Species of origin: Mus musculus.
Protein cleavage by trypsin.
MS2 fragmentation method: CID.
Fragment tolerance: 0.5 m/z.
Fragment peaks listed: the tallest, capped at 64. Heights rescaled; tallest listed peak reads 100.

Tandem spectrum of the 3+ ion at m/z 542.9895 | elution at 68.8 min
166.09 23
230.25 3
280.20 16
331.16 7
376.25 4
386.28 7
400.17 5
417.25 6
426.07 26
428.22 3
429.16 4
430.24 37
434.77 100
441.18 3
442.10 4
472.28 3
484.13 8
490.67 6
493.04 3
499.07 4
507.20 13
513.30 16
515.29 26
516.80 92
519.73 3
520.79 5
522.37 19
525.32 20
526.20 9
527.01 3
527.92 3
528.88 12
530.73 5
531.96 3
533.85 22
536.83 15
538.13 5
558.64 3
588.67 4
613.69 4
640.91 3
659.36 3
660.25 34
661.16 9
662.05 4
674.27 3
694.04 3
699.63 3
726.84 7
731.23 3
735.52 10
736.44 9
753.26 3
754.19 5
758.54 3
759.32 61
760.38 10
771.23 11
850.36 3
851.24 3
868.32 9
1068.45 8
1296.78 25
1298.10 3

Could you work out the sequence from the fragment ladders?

Precursor m/z 542.9895, charge 3+, neutral mass 1625.947 Da.

Reading from the C-terminal end, the y series starts at water plus a proton (19.018):
y2 331.16: +312.14 = perhaps R + R
y 674.27: +343.11 = a gap, not read here
y 771.23: +96.96 = P
y 868.32: +97.09 = P
Remainder from the last y ion to MH+: 758.63 = a gap, not read here

b-ion series, N-terminus onward, starting at 1.007 (a proton):
b2 400.17: +399.16 = a gap that could be A + V, or G + L/I, after taking off the terminal +229.16
b3 513.30: +113.13 = L/I
b4 660.25: +146.95 = F
b5 759.32: +99.07 = V
b 1068.45: +309.13 = a gap, not read here
b 1296.78: +228.33 = a gap that could be D + L/I, or E + V, or M + P, or N + N
Last b -> MH+ - H2O (whole peptide): 312.16 = perhaps R + R

The complement of y 674.27 lies 114.76 from b 1068.45: D

Combined: (399.16 Da)LFVPPD(228.33 Da)(312.14 Da). These steps give only the mass of each gap. Any L could be I.

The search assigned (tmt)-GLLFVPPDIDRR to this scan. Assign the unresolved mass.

The gap of 399.16 is (tmt)-GL, calculated 399.268.
The gap of 228.33 is ID, calculated 228.111.
The gap of 312.14 is RR, calculated 312.202.
The peptide's calculated mass is 1625.946 Da.

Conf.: firm, 99%
Fragment annotation: 434.77 is y7++, 759.32 is b5, 660.25 is b4, 426.07 is y7-NH3++ or y7-H2O++, 1296.78 is b10, 166.09 is y2++, 280.20 is y4++, 513.30 is b3, 536.83 is precursor-H2O+++, 771.23 is y6, 760.38 is b5 isotope, 661.16 is b4 isotope, 868.32 is y7, 1068.45 is b8, 484.13 is y8++, 726.84 is b11++, 331.16 is y2, 386.28 is y6++, 754.19 is y6-NH3, 400.17 is b2, 753.26 is y6-H2O, 674.27 is y5